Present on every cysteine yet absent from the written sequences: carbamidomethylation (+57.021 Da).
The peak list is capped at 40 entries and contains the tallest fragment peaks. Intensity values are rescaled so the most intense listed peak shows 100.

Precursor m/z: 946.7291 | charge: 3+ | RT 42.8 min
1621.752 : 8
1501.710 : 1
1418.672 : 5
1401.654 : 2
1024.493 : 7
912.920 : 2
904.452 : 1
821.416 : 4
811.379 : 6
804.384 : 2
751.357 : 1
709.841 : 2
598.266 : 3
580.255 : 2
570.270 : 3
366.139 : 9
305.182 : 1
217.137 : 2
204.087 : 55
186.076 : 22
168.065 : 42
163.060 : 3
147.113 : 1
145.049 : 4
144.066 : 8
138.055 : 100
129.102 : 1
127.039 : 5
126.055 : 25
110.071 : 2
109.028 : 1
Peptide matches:
* IMESHPN(HexNAc3Hex5)GTFSAK: fairly high
PTMs: an N-glycan of composition HexNAc3Hex5 on N7
Formula: C115H184N20O60S
Error: -1.0 ppm
Intensity explained: 85%
Bond coverage: 3 of 12
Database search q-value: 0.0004
Organism: Mus musculus
Stretches of unproven order: I1-H5, P6-F10, S11-A12
Peak labels: y1 +K 147.113, y3 +SA 305.182, y8 821.416, b5 598.266, y1-H2O 129.102, y8-NH3 804.384, b5-H2O 580.255, a2 217.137, a5 570.270, HexNAc fragment 138.055, HexNAc fragment 144.066, HexNAc-2H2O 168.065, HexNAc-H2O 186.076, HexNAc 204.087, HexHexNAc 366.139, Y0++ 709.841, Y1++ 811.379, Y2++ 912.920, Y0 1418.672, Y1 1621.752, imm. H 110.071

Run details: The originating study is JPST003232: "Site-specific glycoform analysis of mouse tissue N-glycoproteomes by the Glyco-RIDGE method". organism=Mus musculus. Conditions of this sample: material: spleen. Proteins were cut into peptides with trypsin. The mass spectrometer was LTQ Orbitrap Velos.